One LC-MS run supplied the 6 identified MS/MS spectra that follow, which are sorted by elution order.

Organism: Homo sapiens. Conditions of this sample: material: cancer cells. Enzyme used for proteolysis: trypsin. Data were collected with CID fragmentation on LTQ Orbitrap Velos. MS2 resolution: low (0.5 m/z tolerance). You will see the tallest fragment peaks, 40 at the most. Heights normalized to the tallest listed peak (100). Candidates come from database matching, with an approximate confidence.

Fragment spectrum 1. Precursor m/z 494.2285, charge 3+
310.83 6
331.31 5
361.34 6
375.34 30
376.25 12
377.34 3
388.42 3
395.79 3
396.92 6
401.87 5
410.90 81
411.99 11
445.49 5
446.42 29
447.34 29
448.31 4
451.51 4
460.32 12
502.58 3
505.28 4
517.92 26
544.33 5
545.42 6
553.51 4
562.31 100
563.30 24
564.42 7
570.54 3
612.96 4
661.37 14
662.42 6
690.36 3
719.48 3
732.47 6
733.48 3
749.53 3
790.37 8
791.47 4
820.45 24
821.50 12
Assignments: [(505.28, "y5"), (749.53, "y7 +DE"), (375.34, "y7++"), (820.45, "y8 +A"), (410.90, "y8++"), (460.32, "y9++ +V"), (562.31, "b5"), (661.37, "b6 +V"), (732.47, "b7 +A"), (544.33, "b5-H2O"), (563.30, "b5 isotope"), (662.42, "b6 isotope"), (733.48, "b7 isotope"), (821.50, "y8 isotope")]
Best match: NGRCMVADEMGLGK
Chance of being right: 90%
Close rivals: none in contention

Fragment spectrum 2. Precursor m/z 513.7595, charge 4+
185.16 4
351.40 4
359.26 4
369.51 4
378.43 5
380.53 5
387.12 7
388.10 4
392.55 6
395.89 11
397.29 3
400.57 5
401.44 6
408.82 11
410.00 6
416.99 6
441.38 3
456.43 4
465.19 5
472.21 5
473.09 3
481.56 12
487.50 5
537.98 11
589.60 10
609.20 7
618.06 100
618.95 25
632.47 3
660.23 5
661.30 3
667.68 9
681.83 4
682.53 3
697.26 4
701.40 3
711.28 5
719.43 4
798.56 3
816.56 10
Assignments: [(660.23, "y5"), (537.98, "y9++"), (589.60, "y10++ +C"), (618.06, "y11++ +G"), (667.68, "y12++ +V"), (632.47, "b5"), (719.43, "b6 +S"), (701.40, "b6-H2O"), (481.56, "y8++ or b9-NH3++")]
Best match: KKMEDSVGCLETAEEVKR
Chance of being right: 90%
Close rivals: none in contention

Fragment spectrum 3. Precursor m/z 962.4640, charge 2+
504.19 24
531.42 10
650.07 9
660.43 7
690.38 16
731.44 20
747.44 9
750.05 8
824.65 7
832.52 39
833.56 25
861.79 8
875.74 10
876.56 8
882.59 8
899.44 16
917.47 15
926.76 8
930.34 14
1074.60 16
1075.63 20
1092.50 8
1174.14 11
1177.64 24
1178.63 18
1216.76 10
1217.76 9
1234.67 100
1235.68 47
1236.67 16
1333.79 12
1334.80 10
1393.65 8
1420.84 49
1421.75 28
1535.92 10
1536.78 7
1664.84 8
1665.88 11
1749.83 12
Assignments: [(531.42, "y4"), (660.43, "y5 +E"), (731.44, "y6 +A"), (832.52, "y7 +T"), (1074.60, "y9 +LE"), (1177.64, "y10 +C"), (1234.67, "y11 +G"), (1333.79, "y12 +V"), (1420.84, "y13 +S"), (1535.92, "y14 +D"), (1664.84, "y15 +E"), (504.19, "b4"), (690.38, "b6 +SV"), (747.44, "b7 +G"), (1092.50, "b10 +CLE"), (1393.65, "b13 +TAE"), (1749.83, "b16 +EVK"), (875.74, "b16++"), (1216.76, "y11-H2O"), (833.56, "y7 isotope"), (1178.63, "y10 isotope"), (1217.76, "y11-H2O isotope"), (1235.68, "y11 isotope"), (1334.80, "y12 isotope"), (1421.75, "y13 isotope"), (1536.78, "y14 isotope")]
Best match: KMEDSVGCLETAEEVKR
Chance of being right: 90%
Close rivals: none in contention

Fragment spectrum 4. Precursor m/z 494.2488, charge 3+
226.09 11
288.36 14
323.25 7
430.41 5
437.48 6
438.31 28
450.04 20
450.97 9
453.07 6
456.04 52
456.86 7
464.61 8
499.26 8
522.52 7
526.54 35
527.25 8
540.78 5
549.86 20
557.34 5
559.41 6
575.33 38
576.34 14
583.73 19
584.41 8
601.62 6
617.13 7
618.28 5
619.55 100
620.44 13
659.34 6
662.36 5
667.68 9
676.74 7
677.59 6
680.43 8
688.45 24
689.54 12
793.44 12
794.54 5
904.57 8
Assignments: [(438.31, "y4"), (575.33, "y5 +H"), (288.36, "y5++"), (688.45, "y6 +I"), (904.57, "y8 +CI"), (453.07, "y8++"), (526.54, "y9++ +F"), (583.73, "y10++ +D"), (619.55, "y11++ +A"), (456.04, "y12+++ +K"), (430.41, "b4"), (680.43, "b6 +FC"), (793.44, "b7 +I"), (522.52, "b9++ +IH"), (667.68, "b12++ +YAG"), (557.34, "y5-H2O"), (226.09, "b2-H2O"), (559.41, "b5-H2O"), (662.36, "b6-H2O"), (576.34, "y5 isotope"), (689.54, "y6 isotope"), (794.54, "b7 isotope")]
Best match: DKADFCIIHYAGK
Chance of being right: 90%
Close rivals: none in contention

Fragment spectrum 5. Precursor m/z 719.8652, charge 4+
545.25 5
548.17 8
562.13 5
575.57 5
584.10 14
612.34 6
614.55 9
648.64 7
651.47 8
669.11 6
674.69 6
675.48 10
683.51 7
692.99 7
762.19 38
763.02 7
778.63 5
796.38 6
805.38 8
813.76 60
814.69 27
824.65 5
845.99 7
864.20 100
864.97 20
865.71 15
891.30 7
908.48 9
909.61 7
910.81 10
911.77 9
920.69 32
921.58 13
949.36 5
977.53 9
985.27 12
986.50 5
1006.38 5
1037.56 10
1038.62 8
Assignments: [(545.25, "y4"), (796.38, "y6 +HN"), (584.10, "y10++"), (762.19, "y13++ +LNE"), (813.76, "y14++ +C"), (864.20, "y15++ +T"), (920.69, "y16++ +L"), (985.27, "y17++ +E"), (910.81, "y24+++"), (908.48, "b8"), (1037.56, "b9 +E"), (1038.62, "b9 isotope")]
Best match: FSKVEDMAELTCLNEASVLHNLKER
Chance of being right: 90%
Close rivals: none in contention

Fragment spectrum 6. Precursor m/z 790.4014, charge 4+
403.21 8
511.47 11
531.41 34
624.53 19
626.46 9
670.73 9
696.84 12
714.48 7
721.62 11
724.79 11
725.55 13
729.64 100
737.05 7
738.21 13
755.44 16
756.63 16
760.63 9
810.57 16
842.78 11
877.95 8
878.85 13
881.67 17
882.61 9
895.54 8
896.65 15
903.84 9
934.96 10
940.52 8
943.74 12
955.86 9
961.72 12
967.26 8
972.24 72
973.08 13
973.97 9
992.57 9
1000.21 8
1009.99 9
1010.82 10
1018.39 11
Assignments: [(511.47, "y4"), (624.53, "y5 +L"), (810.57, "y7 +SV"), (881.67, "y8 +A"), (1010.82, "y9 +E"), (721.62, "y13++"), (842.78, "y15++ +EL"), (943.74, "y17++ +MA"), (972.24, "y26+++"), (961.72, "b17++"), (1018.39, "b18++ +L"), (967.26, "b26+++"), (729.64, "b13-H2O++"), (882.61, "y8 isotope")]
Best match: MNPPKFSKVEDMAELTCLNEASVLHNLK
Chance of being right: 90%
Close rivals: none in contention